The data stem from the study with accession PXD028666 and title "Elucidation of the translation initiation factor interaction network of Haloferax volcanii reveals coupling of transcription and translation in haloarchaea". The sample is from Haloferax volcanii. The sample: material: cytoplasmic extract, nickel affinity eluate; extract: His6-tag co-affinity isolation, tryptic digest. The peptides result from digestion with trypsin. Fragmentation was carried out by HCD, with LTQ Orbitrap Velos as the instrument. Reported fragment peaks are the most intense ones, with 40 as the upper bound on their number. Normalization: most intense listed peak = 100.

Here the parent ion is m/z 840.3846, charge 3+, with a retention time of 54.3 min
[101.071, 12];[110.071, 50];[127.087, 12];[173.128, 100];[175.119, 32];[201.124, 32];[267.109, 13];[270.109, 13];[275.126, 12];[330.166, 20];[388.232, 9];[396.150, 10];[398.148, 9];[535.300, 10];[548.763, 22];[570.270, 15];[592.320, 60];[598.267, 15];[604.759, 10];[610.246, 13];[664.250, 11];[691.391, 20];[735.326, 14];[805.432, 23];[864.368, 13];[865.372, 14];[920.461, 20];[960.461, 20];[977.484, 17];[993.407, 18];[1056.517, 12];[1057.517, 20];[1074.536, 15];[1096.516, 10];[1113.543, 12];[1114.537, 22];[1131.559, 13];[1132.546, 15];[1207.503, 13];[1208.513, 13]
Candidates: not identified
Neutral mass: 2518.132 Da